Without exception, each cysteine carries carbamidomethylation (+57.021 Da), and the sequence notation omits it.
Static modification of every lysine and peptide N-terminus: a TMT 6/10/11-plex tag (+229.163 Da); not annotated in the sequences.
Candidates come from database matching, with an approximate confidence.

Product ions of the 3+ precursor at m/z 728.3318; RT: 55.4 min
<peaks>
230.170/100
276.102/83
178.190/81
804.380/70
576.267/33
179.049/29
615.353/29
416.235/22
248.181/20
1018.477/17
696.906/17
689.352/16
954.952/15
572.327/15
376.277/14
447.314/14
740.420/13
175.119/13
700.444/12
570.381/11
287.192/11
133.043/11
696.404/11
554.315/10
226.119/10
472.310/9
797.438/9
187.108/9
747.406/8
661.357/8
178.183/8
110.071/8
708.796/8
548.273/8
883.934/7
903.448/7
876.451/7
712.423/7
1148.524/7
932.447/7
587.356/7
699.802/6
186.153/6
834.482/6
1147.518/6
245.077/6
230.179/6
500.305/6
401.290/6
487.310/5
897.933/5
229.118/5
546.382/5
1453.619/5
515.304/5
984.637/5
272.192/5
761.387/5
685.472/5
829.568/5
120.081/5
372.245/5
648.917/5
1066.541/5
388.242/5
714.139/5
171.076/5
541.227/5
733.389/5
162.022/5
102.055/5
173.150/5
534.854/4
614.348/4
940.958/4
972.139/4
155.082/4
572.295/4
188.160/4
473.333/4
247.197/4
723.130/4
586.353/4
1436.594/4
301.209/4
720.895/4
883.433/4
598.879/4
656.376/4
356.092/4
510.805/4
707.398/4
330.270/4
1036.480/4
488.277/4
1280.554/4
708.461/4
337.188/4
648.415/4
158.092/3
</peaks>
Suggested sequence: GECIDVDECEKNPC
Chance of being right: 0.99
Theoretical neutral mass: 2181.9746 Da
Matched intensity: 44%
Bond coverage: 12 of 13
Source protein: Fibrillin-1 (FBN1, P35555)
Termini: one end was not made by the enzyme
Residues the ladder does not order: K11-N12
Marked peaks:
tag ion 230.17
y2 276.10
b5 804.38
b3 576.27
y1 179.05
b2 416.24
b7 1018.48
b4 689.35
b1 287.19
C(cam) immonium 133.04
y4 747.41
a4 661.36
a3 548.27
b6 903.45
y5 876.45
b8 iso1 1148.52
b8 1147.52
internal CEKN 761.39
a2 388.24
E immonium 102.06
b10 1436.59
y6 1036.48
y8 1280.55

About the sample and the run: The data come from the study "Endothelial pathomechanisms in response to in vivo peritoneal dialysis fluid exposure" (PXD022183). Origin (species): Homo sapiens. The study examines how exposure to conventional glucose-based peritoneal dialysis fluid changes the proteome of peritoneal vascular endothelium. Omental arterioles were micro-dissected from biopsies of children on peritoneal dialysis and of age-matched controls with normal renal function, then compared by TMT multiplexed proteomics; a parallel in vitro endothelial cell model tested dialysis fluid with and without alanyl-glutamine. The proteins had been digested by trypsin. Instrument = Q Exactive; fragmentation = HCD.